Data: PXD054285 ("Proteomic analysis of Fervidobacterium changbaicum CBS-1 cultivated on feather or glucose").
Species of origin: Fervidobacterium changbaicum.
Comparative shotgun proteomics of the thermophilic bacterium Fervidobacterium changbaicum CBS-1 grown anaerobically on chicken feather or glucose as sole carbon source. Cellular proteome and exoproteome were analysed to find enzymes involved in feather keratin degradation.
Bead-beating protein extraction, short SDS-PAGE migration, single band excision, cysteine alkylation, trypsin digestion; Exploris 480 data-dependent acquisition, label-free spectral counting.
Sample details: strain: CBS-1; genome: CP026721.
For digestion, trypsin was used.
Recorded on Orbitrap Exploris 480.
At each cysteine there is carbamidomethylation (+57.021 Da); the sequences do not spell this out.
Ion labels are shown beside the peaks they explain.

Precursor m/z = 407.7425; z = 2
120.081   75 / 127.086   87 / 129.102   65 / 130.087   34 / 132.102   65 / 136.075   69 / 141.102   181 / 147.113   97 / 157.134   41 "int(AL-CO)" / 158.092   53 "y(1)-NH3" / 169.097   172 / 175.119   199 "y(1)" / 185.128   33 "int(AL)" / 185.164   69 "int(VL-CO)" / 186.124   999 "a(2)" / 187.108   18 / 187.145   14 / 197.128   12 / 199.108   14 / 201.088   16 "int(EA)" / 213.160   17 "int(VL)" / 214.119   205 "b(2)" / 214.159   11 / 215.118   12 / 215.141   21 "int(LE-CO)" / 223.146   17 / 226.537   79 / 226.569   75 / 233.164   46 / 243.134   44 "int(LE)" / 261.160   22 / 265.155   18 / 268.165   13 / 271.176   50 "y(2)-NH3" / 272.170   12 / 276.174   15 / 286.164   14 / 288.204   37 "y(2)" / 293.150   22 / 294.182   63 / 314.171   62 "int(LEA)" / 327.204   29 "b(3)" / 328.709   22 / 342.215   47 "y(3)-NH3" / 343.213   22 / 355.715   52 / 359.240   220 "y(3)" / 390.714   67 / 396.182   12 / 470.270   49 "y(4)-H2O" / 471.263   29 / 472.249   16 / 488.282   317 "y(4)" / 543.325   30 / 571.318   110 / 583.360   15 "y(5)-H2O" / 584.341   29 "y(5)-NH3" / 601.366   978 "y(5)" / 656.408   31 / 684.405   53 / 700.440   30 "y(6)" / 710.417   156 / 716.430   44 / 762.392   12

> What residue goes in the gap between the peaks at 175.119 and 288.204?
The two peaks differ by 113.085; this matches leucine or isoleucine (L/I), residue mass 113.084.

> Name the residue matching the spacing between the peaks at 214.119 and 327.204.
They sit 113.085 apart, and that matches leucine or isoleucine (L/I) (residue mass 113.084).

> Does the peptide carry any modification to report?
No reportable modification.

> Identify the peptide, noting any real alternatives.
NVLEALR
How sure: firm, 99%

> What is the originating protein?
4Fe-4S dicluster domain-containing protein (CBS1_01710, A0ABX5QQC3), residues 18 to 24.